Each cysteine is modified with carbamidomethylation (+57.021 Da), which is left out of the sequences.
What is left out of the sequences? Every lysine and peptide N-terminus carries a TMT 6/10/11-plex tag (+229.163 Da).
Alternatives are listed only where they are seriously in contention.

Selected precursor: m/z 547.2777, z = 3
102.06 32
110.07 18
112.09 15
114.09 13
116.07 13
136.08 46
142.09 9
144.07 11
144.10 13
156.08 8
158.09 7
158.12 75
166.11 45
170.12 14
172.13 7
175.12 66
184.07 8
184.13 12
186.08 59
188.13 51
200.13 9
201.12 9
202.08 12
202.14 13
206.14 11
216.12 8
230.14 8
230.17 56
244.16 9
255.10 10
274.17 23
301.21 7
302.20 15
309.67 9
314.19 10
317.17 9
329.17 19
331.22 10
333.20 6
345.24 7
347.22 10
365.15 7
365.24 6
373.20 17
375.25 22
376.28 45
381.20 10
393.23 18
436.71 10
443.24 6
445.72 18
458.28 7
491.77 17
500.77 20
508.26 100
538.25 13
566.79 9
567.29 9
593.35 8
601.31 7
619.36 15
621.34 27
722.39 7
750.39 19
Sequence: YDIEEE[Methyl]GTERR (75%); or YDIEE[Methyl]EGTERR (15%)
Protein's organism: Mus musculus
Fragment annotation for the leading candidate: y1 (175.12), y2 (331.22), y2++ (166.11), y5++ (309.67), y6++ (381.20), y7++ (445.72), y9++ (566.79), b1 (393.23), b2 (508.26), b3 (621.34), b4 (750.39), y1-NH3 (158.09), y2-NH3 (314.19), y3-NH3 (443.24), y5-NH3 (601.31), y7-H2O++ (436.71), a1 (365.24), a3 (593.35), a4 (722.39), imm E (102.06), imm R-NH3 (112.09), imm Y (136.08), intact tag (230.17), y9++ 13C (567.29)

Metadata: The sample under study is from Mus musculus. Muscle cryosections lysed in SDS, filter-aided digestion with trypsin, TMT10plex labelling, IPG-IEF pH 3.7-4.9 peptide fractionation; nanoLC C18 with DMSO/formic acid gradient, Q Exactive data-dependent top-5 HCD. Sample conditions: strain: C57BL/6 background; material: tibialis anterior muscle; health: mixed: healthy and Duchenne muscular dystrophy models; time: 16 weeks of age; multiplexed genotypes: wild type, mdx, mdx52 (3 mice each); fraction: IEF fraction 41. Digestion enzyme: trypsin. The peptide ions were fragmented by HCD; the mass spectrometer was Q Exactive.